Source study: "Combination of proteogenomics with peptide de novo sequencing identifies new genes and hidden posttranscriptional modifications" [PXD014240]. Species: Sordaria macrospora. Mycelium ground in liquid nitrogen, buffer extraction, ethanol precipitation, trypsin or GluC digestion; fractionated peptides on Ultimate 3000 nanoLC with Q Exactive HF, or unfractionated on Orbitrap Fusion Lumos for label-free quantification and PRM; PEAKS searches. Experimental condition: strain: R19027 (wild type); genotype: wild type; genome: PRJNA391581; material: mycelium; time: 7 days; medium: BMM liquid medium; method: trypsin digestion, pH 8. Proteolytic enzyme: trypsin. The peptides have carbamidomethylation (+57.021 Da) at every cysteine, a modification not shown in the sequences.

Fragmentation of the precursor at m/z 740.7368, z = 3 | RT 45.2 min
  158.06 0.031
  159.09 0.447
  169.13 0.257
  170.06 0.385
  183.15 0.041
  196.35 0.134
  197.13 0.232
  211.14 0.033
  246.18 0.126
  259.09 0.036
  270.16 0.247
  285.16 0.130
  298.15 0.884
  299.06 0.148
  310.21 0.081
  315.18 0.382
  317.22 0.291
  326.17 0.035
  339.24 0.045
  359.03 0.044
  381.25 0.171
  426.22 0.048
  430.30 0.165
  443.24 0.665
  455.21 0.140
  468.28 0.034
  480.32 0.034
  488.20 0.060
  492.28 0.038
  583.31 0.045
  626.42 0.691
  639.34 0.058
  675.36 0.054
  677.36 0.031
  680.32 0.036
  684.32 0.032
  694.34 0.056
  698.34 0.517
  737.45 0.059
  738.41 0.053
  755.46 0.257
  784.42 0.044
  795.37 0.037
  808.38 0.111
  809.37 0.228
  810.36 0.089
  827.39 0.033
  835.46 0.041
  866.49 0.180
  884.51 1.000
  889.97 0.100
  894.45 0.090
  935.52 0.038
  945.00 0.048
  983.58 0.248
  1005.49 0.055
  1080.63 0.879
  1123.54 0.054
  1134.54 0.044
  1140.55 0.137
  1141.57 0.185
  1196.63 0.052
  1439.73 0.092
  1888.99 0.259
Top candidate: WKQPLKEDDPVEEPVIAVK
P(correct): 99%
Alternatives: nothing close
Error: +2.2 ppm | Matched intensity: 76% | Bonds covered: 12 of 18 | From protein: HECT-type E3 ubiquitin transferase (SMACR_06263, A0A8S8ZDN5) | Organism: Sordaria macrospora | Order not fixed by the main ion series: W1-K2, P4-L5, E7-D9, P14-V15, V18-K19
Fragment ions: y2 (246.18); y3 (317.22); y4 (430.30); y6 (626.42); y7 (755.46); y8 (884.51); y9 (983.58); y10 (1080.63); y13 (1439.73); y14++ (784.42); b2 (315.18); b3 (443.24); y7-H2O (737.45); y8-H2O (866.49); y17-NH3 (1888.99); y17-NH3++ (945.00); b2-NH3 (298.15); b3-NH3 (426.22); b9-NH3 (1123.54); internal-PV-CO (169.13); internal-PL-CO (183.15); internal-PV (197.13); internal-PL (211.14); internal-EE (259.09); internal-PVI (310.21); internal-PVE (326.17); internal-PLK (339.24); internal-PVIA (381.25); internal-PVEE (455.21); internal-PLKE (468.28); internal-PVIAV (480.32); internal-KEDD (488.20); internal-PLKED (583.31); internal-PLKEDD (698.34); immonium W (159.09)